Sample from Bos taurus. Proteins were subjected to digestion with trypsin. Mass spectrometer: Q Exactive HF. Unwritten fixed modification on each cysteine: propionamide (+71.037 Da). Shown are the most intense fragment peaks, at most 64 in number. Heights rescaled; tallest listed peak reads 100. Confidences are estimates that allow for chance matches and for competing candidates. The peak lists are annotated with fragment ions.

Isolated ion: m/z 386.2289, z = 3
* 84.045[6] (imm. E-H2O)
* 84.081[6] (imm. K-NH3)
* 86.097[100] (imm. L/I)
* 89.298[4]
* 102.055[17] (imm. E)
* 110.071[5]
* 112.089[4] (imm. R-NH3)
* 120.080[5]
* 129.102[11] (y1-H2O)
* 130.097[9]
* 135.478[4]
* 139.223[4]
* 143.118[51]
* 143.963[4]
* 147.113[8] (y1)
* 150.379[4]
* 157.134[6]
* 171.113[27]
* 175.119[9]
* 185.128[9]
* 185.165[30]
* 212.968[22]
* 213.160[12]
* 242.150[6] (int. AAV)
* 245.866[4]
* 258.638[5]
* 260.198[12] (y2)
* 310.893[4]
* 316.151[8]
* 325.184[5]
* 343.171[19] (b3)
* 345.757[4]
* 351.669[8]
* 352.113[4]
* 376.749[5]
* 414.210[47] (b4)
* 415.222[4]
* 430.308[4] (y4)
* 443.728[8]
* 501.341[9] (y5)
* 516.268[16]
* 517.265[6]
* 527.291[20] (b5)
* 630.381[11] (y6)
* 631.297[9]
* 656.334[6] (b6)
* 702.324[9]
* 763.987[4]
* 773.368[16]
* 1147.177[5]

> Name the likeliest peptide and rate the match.
1. RADALEAAVLK (firm, 99%)

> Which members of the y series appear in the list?
y1, y2, y4, y5 and y6.

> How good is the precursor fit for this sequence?
The calculated m/z comes out at 386.2277, for an error of +3.2 ppm.

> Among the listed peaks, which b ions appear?
b3, b4, b5 and b6.